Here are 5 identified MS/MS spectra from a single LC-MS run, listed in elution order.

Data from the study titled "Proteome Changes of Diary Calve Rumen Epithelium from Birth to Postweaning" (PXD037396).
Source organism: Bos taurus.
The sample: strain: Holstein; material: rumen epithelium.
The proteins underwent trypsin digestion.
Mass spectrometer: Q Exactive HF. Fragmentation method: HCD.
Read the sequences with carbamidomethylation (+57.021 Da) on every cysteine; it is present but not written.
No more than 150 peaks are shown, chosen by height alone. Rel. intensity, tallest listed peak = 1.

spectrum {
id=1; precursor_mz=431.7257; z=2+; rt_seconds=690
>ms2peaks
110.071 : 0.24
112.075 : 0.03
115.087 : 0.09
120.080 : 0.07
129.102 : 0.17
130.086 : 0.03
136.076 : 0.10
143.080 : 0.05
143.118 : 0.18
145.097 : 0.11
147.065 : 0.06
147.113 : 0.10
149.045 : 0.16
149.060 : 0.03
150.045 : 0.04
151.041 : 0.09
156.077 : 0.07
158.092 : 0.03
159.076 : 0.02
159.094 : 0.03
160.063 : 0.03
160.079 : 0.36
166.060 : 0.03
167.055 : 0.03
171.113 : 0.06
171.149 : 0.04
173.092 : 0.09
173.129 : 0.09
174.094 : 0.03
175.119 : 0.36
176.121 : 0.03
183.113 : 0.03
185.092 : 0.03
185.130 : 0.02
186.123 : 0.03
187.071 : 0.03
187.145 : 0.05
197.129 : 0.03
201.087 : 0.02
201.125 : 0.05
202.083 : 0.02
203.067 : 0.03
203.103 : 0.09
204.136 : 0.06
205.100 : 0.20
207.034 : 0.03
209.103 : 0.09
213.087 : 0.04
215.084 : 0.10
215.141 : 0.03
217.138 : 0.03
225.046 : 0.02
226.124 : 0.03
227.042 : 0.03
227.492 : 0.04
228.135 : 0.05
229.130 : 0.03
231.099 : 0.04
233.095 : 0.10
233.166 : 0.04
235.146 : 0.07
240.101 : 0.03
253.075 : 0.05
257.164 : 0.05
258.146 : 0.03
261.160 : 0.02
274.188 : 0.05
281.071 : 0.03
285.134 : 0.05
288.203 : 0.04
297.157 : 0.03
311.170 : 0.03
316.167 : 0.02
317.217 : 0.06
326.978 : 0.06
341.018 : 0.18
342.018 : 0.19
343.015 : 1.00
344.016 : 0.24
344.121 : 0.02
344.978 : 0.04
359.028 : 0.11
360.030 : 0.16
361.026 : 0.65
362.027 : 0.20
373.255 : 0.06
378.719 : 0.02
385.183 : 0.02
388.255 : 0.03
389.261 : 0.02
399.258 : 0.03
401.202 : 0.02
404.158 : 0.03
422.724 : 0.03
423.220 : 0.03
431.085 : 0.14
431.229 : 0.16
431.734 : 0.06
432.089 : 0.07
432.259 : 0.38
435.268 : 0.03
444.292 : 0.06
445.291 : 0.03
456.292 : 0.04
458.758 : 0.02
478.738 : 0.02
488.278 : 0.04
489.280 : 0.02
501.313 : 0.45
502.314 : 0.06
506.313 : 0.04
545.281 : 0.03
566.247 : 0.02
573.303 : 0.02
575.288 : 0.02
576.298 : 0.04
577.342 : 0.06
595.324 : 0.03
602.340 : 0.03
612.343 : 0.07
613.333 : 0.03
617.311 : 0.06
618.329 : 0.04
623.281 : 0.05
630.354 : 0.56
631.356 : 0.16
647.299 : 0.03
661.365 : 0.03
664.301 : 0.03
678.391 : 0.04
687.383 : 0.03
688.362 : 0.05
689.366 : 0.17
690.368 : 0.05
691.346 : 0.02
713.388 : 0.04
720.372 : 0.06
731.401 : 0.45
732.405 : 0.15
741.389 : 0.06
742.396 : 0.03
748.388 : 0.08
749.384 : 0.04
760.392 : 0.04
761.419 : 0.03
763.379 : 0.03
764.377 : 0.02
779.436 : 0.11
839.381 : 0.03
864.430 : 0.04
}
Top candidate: MTEGAVVR
Confidence: secure, 99%
Intensity explained: 25%
Labelled peaks: 158.092 is y1-17, 175.119 is y1, 176.121 is y1 iso1, 205.100 is a2, 215.084 is b2-18, 228.135 is internal-GAV, 233.095 is b2, 257.164 is y2-17, 274.188 is y2, 373.255 is y3, 422.724 is prec-18^2+, 444.292 is y4, 445.291 is y4 iso1, 501.313 is y5, 502.314 is y5 iso1, 612.343 is y6-18, 613.333 is y6-17, 630.354 is y6, 631.356 is y6 iso1, 713.388 is y7-18, 731.401 is y7, 732.405 is y7 iso1
Further peaks fit a co-eluting peptide: AVAHHTTAAFIR [z=3] - 171.113 is b2, 288.203 is y2, 435.268 is y3, 577.342 is y5, 617.311 is b6, 678.391 is y6, 779.436 is y7

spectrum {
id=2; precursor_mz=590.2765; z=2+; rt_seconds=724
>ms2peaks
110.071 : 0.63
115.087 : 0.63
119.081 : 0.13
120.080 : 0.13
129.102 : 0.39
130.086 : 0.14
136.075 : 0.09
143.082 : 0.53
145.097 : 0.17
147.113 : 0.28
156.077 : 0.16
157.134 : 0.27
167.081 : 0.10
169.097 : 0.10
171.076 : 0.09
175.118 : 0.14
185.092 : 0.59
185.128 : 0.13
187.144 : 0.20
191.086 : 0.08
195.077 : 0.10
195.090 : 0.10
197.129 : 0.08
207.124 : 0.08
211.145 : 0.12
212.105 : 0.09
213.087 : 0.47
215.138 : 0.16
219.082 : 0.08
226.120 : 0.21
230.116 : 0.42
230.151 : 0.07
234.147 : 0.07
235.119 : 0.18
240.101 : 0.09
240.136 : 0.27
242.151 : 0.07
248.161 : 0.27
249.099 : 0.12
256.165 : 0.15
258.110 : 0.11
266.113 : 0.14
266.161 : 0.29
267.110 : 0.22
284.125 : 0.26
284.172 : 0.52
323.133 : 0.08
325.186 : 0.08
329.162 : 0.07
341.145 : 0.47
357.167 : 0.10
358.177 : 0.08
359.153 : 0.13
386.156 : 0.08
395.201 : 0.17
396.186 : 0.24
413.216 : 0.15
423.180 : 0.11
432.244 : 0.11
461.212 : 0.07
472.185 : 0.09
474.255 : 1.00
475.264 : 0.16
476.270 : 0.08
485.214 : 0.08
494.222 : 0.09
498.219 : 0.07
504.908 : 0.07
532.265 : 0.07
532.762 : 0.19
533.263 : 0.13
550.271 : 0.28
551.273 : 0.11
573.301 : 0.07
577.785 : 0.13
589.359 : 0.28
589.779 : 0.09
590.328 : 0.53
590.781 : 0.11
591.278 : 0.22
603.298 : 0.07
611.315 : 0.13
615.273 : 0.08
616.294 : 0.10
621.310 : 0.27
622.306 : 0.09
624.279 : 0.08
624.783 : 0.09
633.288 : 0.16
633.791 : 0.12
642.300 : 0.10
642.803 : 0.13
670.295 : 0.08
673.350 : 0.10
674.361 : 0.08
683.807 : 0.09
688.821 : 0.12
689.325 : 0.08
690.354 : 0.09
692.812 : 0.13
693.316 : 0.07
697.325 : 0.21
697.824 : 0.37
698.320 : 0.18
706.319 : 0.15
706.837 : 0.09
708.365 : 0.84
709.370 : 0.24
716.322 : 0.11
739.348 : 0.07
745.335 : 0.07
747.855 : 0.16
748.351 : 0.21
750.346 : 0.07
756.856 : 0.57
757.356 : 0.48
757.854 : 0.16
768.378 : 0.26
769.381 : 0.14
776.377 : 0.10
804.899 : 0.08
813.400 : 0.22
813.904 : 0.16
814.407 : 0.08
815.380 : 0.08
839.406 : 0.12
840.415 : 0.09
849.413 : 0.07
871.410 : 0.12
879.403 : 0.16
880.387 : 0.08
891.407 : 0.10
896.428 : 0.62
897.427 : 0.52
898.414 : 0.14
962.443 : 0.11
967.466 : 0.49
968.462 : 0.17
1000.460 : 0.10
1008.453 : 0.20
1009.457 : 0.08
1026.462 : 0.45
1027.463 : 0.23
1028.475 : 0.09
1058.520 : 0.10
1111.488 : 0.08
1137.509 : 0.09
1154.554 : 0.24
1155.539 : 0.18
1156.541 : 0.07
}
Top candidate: DPAGMPHPETK
Confidence: secure, 99%
Intensity explained: 33%
Labelled peaks: 110.071 is imm H, 129.102 is y1-18, 130.086 is y1-17, 147.113 is y1, 185.092 is a2, 195.077 is b2-18, 213.087 is b2, 226.120 is internal-PAG, 230.151 is y2-18, 248.161 is y2, 266.113 is b3-18, 284.125 is b3, 323.133 is b4-18, 341.145 is b4, 423.180 is internal-GMPH, 461.212 is internal-PHPE, 472.185 is b5, 474.255 is y4, 532.762 is y10^2+, 533.263 is y10^2+ iso1, 611.315 is y5, 690.354 is y6-18, 708.365 is y6, 709.370 is y6 iso1, 839.406 is y7, 840.415 is y7 iso1, 879.403 is y8-17, 896.428 is y8, 897.427 is y8 iso1, 967.466 is y9, 968.462 is y9 iso1
Further peaks fit a co-eluting peptide: AALTQEKEEFAHEHK [z=3] - 143.082 is b2, 256.165 is b3, 284.172 is y2, 413.216 is y3, 550.271 is y4, 621.310 is y5, 768.378 is y6, 1026.462 is y8, 1154.554 is y9

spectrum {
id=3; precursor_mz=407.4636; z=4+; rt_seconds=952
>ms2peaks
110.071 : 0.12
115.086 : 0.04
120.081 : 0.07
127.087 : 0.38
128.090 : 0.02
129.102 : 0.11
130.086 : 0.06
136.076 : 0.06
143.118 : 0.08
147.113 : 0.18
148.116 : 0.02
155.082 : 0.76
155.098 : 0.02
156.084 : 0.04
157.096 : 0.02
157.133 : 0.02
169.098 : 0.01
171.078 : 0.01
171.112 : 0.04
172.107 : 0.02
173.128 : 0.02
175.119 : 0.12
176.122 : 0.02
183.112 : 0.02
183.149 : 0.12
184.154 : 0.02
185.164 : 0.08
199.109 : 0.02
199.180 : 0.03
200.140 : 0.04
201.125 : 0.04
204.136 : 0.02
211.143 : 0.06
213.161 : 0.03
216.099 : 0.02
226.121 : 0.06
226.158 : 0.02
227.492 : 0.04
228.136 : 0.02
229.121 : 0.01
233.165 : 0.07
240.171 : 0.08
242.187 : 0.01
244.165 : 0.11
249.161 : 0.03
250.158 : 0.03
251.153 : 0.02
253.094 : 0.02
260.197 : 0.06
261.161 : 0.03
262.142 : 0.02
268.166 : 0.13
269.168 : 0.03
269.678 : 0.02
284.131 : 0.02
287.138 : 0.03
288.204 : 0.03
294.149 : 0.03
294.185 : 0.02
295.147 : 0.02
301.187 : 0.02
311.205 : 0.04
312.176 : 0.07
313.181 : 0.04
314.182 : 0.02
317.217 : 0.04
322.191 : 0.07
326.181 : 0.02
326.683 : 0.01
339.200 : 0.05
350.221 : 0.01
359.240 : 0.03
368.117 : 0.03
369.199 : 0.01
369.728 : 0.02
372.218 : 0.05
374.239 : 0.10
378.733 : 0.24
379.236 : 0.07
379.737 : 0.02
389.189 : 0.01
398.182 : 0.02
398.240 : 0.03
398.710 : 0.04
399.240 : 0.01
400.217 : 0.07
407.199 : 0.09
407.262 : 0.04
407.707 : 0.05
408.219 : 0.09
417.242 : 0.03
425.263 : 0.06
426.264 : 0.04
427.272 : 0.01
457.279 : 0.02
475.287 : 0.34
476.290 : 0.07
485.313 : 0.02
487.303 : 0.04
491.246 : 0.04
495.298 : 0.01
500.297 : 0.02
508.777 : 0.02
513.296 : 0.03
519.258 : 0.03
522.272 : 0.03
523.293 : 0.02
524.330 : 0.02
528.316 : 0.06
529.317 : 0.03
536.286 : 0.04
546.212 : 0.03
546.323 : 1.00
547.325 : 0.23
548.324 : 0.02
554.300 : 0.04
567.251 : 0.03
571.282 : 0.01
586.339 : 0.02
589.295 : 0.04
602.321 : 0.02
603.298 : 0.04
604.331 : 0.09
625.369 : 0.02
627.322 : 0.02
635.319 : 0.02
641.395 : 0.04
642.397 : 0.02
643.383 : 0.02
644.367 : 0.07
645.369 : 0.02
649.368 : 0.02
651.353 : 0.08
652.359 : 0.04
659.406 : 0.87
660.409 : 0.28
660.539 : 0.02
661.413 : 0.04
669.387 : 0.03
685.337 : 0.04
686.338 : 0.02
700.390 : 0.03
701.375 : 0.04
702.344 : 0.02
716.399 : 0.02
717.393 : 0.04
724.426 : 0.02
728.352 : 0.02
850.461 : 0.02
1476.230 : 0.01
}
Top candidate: AKDHDPLQAPELHR
Confidence: probable, 90%
Intensity explained: 8%
Labelled peaks: 110.071 is imm H, 175.119 is y1, 176.122 is y1 iso1, 183.112 is b2-17, 200.140 is b2, 284.131 is b5^2+, 295.147 is y2-17, 312.176 is y2, 326.181 is y5^2+, 326.683 is y5^2+ iso1, 425.263 is y3, 536.286 is y4-18, 554.300 is y4, 567.251 is b5, 651.353 is y5, 652.359 is y5 iso1, 850.461 is y7

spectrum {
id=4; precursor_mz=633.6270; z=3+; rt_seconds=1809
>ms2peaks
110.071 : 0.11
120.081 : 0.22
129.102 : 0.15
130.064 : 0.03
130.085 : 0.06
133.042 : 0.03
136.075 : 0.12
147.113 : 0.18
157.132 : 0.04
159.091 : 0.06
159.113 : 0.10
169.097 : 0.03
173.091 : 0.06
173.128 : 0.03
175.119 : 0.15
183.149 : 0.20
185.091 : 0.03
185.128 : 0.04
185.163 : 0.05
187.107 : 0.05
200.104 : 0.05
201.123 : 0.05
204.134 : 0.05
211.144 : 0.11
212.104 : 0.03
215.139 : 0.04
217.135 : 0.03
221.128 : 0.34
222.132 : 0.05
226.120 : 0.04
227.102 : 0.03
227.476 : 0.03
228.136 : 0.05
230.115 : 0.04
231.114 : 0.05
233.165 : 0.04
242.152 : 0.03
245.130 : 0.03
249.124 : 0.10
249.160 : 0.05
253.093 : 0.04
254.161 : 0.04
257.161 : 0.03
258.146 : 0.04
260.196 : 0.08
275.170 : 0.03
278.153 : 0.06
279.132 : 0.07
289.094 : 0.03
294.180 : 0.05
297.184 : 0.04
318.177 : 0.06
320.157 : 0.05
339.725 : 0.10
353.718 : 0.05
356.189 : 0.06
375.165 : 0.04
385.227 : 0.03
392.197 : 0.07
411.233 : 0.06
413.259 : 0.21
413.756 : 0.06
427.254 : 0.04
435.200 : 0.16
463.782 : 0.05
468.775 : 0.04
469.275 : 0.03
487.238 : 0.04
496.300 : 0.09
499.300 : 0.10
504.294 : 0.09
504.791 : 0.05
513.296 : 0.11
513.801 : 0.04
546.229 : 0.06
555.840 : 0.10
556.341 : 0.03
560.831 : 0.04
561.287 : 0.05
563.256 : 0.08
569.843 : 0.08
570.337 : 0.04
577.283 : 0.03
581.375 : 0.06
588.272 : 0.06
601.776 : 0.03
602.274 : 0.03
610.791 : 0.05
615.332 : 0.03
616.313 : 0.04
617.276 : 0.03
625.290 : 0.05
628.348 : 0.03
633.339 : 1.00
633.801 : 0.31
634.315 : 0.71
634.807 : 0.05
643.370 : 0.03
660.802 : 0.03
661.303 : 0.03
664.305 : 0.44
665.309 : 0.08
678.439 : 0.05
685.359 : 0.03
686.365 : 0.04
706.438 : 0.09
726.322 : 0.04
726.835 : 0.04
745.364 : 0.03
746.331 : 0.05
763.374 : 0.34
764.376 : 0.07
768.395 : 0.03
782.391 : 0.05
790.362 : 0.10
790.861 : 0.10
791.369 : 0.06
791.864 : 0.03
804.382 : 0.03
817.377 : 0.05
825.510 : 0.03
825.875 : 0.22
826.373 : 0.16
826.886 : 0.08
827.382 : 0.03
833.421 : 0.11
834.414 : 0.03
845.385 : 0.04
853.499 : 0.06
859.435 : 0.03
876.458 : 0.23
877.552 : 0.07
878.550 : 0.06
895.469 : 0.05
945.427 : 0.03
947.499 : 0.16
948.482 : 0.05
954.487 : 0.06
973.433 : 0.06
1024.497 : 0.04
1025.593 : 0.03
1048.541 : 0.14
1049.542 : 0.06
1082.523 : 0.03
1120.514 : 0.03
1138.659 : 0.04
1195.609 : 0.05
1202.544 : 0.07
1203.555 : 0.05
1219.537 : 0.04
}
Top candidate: TFAGAMTPQEEEEFRR
Confidence: probable, 90%
Intensity explained: 16%
Labelled peaks: 120.081 is imm F, 175.119 is y1, 221.128 is a2, 222.132 is a2 iso1, 231.114 is b2-18, 249.124 is b2, 320.157 is b3, 601.776 is y9-17^2+, 602.274 is y9-17^2+ iso1, 660.802 is y10^2+, 661.303 is y10^2+ iso1, 726.322 is y11^2+, 790.362 is y13^2+, 790.861 is y13^2+ iso1, 791.369 is y13^2+ iso2, 791.864 is y13^2+ iso3, 817.377 is y14-17^2+, 825.875 is y14^2+, 826.373 is y14^2+ iso1, 1202.544 is y9-17, 1203.555 is y9-17 iso1
Further peaks fit a co-eluting peptide: RPNKPLFTALVTQCQK [z=3] - 147.113 is y1, 254.161 is b2, 275.170 is y2, 435.200 is y3, 496.300 is b4, 563.256 is y4, 664.305 is y5, 706.438 is b6, 763.374 is y6, 853.499 is b7, 876.458 is y7, 947.499 is y8, 1048.541 is y9, 1195.609 is y10

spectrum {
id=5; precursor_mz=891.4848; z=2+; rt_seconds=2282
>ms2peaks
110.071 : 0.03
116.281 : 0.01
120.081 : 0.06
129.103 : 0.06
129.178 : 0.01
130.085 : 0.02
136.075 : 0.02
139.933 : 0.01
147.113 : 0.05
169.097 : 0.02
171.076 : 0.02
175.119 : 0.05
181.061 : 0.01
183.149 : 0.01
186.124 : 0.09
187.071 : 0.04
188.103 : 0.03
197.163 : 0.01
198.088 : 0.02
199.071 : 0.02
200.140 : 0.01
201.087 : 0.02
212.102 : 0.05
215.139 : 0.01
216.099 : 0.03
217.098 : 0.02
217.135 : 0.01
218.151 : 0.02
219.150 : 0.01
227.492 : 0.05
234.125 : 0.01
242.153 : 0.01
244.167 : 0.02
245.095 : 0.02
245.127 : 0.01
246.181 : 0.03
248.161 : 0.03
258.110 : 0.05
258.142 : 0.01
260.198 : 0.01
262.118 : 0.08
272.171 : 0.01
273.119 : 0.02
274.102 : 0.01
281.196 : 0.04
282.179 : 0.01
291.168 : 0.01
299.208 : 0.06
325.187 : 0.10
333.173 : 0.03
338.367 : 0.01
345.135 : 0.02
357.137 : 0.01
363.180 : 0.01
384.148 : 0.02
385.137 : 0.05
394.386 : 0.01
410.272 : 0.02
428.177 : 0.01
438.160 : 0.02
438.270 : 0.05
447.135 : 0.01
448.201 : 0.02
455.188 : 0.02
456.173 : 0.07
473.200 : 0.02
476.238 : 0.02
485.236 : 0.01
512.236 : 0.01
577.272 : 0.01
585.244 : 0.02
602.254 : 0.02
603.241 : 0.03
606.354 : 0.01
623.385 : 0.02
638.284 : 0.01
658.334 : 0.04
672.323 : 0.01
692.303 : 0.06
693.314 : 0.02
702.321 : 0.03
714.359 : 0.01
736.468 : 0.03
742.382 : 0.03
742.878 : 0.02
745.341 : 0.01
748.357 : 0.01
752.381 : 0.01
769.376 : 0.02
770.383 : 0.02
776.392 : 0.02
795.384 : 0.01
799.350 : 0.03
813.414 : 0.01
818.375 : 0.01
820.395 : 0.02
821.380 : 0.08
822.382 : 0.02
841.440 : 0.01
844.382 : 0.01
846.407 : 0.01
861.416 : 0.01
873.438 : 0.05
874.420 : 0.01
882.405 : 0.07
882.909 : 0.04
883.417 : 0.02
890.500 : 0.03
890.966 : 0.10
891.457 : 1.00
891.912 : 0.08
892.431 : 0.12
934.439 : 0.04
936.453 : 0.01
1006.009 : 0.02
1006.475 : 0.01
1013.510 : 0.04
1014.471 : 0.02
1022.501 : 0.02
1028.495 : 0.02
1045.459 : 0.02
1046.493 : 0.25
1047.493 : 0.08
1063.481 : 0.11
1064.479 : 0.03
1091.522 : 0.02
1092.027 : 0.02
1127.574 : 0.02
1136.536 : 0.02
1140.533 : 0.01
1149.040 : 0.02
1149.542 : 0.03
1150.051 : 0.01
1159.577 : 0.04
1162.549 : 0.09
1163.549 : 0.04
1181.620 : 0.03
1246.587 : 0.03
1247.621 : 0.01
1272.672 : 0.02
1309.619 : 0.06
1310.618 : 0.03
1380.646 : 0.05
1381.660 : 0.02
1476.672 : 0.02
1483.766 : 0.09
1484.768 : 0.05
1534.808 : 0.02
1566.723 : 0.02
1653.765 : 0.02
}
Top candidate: GKIPNLLPEGSVDVDTK
Confidence: secure, 99%
Intensity explained: 23%
Labelled peaks: 129.103 is y1-18, 130.085 is y1-17, 147.113 is y1, 169.097 is b2-17, 186.124 is b2, 248.161 is y2, 274.102 is internal-EGS, 281.196 is b3-18, 282.179 is b3-17, 299.208 is b3, 325.187 is internal-IPN, 363.180 is y3, 438.270 is internal-IPNL, 577.272 is y5, 606.354 is b6-17, 623.385 is b6, 658.334 is y6-18, 736.468 is b7, 742.382 is y14^2+, 742.878 is y14^2+ iso1, 820.395 is y8, 1028.495 is y10-18, 1046.493 is y10, 1047.493 is y10 iso1, 1159.577 is y11, 1272.672 is y12, 1483.766 is y14, 1484.768 is y14 iso1, 1534.808 is b15
Further peaks fit a co-eluting peptide: QSGEAFVELESEDDVK [z=2] - 216.099 is b2, 246.181 is y2, 273.119 is b3, 473.200 is b5, 692.303 is y6, 934.439 is y8, 1063.481 is y9, 1162.549 is y10, 1309.619 is y11, 1380.646 is y12